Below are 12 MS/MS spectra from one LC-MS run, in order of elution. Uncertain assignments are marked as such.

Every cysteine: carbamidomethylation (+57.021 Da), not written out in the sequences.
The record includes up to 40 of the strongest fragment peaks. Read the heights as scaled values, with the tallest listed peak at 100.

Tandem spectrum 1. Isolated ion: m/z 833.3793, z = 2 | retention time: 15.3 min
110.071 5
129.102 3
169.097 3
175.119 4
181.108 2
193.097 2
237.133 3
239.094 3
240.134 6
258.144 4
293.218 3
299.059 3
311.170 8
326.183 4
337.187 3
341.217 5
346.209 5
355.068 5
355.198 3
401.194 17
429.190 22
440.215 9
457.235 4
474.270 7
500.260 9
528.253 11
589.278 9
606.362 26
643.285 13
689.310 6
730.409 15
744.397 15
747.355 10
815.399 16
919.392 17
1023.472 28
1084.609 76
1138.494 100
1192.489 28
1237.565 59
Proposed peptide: GYAHVDFESADQAQK
Certainty: 90%
Lower-ranked matches: none
Labelled peaks: 1138.494 = y10, 1237.565 = y11, 1023.472 = y9, 1192.489 = b11, 429.190 = b4, 401.194 = a4, 919.392 = b8, 643.285 = b6, 528.253 = b5, 747.355 = y7, 500.260 = a5, 474.270 = y4, 346.209 = y3, 110.071 = imm. H, 258.144 = y2-NH3, 457.235 = y4-NH3, 237.133 = int. HV, 129.102 = y1-H2O, 193.097 = a2
Likely also present: AAPAAAEPPAAAAPPAPPK [z=2] - 240.134 = b3, 311.170 = b4, 341.217 = y3, 606.362 = y6, 1084.609 = y12

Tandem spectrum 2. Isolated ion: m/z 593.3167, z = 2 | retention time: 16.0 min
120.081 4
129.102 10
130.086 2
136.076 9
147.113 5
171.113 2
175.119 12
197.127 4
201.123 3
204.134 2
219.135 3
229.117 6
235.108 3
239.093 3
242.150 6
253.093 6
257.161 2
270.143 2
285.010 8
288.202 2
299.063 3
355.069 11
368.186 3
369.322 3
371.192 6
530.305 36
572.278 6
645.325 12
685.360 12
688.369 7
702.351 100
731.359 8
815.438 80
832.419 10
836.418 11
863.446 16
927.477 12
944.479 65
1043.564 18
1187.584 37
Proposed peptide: AAVELGDGGAAVR
Certainty: 99%
Lower-ranked matches: none
Labelled peaks: 702.351 = y8, 815.438 = y9, 944.479 = y10, 530.305 = y6, 175.119 = y1, 645.325 = y7, 242.150 = b3, 229.117 = int. VE, 371.192 = b4, 201.123 = int. VE-CO, 171.113 = int. AV, 257.161 = y2-NH3

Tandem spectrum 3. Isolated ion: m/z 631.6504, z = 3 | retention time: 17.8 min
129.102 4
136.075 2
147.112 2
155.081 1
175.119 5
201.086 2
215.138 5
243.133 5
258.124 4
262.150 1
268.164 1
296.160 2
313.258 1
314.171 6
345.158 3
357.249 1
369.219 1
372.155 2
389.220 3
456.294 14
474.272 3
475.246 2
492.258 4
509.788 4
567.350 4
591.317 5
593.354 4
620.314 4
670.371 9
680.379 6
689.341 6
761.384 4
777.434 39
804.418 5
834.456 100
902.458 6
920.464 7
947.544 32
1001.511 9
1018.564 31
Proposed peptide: EAAEPASVHVNVDVEAQK
Certainty: 90%
Lower-ranked matches: none
Labelled peaks: 1001.511 = y9, 689.341 = y6, 902.458 = y8, 492.258 = y9-H2O^2+, 129.102 = y1-H2O, 201.086 = b2, 147.112 = y1, 475.246 = y4

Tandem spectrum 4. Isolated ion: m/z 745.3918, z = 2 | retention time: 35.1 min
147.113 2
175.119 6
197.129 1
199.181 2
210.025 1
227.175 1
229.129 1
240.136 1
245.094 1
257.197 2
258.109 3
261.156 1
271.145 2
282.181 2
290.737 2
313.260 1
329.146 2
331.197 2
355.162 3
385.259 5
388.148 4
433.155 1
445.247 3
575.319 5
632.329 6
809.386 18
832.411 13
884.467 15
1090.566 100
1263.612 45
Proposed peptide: ILTDYGFTGHPLR
Certainty: 90%
Lower-ranked matches: none
Labelled peaks: 1263.612 = y11, 884.467 = y8, 175.119 = y1, 385.259 = y3, 199.181 = a2, 227.175 = b2

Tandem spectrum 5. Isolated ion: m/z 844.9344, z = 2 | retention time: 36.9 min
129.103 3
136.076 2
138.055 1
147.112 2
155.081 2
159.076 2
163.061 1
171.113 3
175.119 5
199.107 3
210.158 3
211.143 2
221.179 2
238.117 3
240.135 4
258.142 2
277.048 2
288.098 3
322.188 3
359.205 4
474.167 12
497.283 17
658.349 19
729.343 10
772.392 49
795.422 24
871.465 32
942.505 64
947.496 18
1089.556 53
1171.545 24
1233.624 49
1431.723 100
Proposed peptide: TGVPTGSFAVNPVTGER
Certainty: 99%
Lower-ranked matches: none
Labelled peaks: 1431.723 = y14, 942.505 = y9, 1089.556 = y10, 772.392 = y7, 1233.624 = y12, 871.465 = y8, 658.349 = y6, 729.343 = b8-H2O, 175.119 = y1, 240.135 = b3-H2O, 199.107 = int. PT, 171.113 = int. AV, 258.142 = b3, 159.076 = b2

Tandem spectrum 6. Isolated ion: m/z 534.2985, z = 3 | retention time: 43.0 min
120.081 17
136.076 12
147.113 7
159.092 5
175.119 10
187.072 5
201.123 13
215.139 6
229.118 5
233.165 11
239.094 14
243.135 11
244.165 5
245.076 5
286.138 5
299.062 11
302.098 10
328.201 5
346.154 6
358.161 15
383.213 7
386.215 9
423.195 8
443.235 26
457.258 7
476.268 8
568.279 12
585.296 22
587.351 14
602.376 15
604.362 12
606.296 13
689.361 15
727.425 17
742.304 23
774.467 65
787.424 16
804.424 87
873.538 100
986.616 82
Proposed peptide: AGEDIEIVGLKDTIK
Certainty: 90%
Lower-ranked matches: none
Labelled peaks: 873.538 = y8, 986.616 = y9, 774.467 = y7, 358.161 = int. EDI, 604.362 = y5, 302.098 = int. GED, 476.268 = y4, 147.113 = y1

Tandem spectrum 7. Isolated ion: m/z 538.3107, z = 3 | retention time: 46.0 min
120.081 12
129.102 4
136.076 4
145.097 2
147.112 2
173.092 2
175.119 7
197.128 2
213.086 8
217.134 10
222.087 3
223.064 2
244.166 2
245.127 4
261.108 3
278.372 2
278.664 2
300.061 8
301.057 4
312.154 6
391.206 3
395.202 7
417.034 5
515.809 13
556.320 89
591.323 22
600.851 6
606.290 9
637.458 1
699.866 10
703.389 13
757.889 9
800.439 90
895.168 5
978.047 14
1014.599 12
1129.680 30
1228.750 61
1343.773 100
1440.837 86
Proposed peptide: ATPDVVAAYRPLLAR
Certainty: 90%
Lower-ranked matches: none
Labelled peaks: 1343.773 = y12, 1440.837 = y13, 1228.750 = y11, 1129.680 = y10, 515.809 = y9^2+, 213.086 = int. PD, 175.119 = y1, 312.154 = int. PDV, 136.076 = imm. Y, 391.206 = int. AYR, 173.092 = b2, 145.097 = a2

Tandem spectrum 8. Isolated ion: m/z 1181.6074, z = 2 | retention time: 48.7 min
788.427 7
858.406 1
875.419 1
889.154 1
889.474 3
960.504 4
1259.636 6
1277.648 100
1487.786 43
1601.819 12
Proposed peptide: VIAQAYDNPIPGYATPTTSNLR
Certainty: 90%
Lower-ranked matches: none
Labelled peaks: 1277.648 = y12, 1487.786 = y14, 1601.819 = y15, 788.427 = y7, 1259.636 = y12-H2O, 960.504 = y9, 889.474 = y8, 858.406 = b8-NH3, 875.419 = b8

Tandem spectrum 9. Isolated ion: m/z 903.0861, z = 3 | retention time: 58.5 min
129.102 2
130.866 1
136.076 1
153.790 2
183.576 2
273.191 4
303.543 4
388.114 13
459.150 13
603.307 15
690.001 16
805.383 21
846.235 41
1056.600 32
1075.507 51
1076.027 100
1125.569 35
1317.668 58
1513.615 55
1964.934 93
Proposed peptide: (-17.03)-QM(+15.99)EAVGQPFDREDMLDDVRETVK
Certainty: 60%
Lower-ranked matches: none
Labelled peaks: 1964.934 = y16, 1075.507 = y18^2+, 603.307 = y10^2+, 388.114 = b3, 459.150 = b4, 129.102 = y1-H2O

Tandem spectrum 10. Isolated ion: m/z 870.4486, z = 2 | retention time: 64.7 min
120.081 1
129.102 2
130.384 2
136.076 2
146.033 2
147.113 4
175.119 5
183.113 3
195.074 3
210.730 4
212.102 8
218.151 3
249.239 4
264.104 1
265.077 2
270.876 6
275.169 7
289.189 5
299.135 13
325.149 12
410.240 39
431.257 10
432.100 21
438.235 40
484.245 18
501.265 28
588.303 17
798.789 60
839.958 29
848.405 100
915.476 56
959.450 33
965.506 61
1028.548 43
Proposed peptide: NPNSIDAIAAAEAAAAAAK
Certainty: 90%
Lower-ranked matches: none
Labelled peaks: 915.476 = y11, 431.257 = y5, 212.102 = b2, 289.189 = y3, 147.113 = y1, 218.151 = y2, 195.074 = b2-NH3, 129.102 = y1-H2O

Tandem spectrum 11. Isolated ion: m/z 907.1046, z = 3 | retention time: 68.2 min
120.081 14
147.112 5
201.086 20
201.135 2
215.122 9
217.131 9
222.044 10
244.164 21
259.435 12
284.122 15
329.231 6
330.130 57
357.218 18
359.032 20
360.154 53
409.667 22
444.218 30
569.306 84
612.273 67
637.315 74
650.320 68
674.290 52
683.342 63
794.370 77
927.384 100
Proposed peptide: AEEILASTPDAFM(+15.99)LQQFQNPNNPK
Certainty: 90%
Lower-ranked matches: none
Labelled peaks: 569.306 = y5, 794.370 = y7-NH3, 683.342 = y6, 330.130 = b3, 244.164 = y2, 201.086 = b2, 284.122 = int. PDA, 120.081 = imm. F, 147.112 = y1

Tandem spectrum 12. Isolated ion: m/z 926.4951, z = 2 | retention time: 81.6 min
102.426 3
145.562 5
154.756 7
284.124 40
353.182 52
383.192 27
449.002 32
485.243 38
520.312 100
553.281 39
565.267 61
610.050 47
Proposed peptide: (-17.03)-QLQPDAVALDVQAPYIK
Certainty: 60%
Lower-ranked matches: none
Labelled peaks: 520.312 = y4, 565.267 = b5, 353.182 = b3, 284.124 = int. PDA, 383.192 = int. PDAV

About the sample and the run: The sample material stems from Chlamydomonas reinhardtii. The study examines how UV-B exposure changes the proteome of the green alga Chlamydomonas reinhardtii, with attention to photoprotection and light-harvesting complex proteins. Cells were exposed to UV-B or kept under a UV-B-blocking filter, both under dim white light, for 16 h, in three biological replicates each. Experimental condition: material: cells, membrane-enriched pellet; treatment: control (UV-B blocked); time: 16 h; medium: High Salt Medium. The digestion used trypsin. Mass spectrometer: Q Exactive HF.